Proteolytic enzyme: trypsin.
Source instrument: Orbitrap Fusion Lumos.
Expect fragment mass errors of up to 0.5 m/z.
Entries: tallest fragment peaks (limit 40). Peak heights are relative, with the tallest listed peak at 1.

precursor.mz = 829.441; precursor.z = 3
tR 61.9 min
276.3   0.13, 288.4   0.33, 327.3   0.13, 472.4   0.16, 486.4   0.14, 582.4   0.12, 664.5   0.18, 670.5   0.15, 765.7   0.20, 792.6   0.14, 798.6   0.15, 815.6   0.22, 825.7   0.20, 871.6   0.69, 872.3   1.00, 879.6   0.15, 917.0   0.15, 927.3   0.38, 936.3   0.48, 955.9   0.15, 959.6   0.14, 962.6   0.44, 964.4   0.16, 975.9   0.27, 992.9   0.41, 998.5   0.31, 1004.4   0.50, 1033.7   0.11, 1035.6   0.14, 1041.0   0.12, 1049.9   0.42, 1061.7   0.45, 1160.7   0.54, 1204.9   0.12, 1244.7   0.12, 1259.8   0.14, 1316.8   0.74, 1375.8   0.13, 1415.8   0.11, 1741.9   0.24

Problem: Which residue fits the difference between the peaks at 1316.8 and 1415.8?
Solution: Between the peaks lies a gap of 99.0, matching valine (V), for which the residue mass is 99.1.

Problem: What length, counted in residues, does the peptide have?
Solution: 23 residues in total.

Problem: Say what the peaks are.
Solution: y12 (1316.8); y16^2 (871.6); y10 (1160.7); y17^2 (936.3); y9 (1061.7); y8 (962.6); y19^2 (1049.9); y18^2 (992.9); y16 (1741.9); y7 (815.6); y14^2 (765.7); y7-NH3 (798.6); y11 (1259.8); b3 (276.3); y13 (1415.8)

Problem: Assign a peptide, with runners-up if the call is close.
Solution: GMSLNLEPDNVGVVVFGNDRLIK, 99%

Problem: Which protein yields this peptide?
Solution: ATP synthase subunit alpha (ATP5F1A, A0ABM5FUJ3), residues 104 to 126.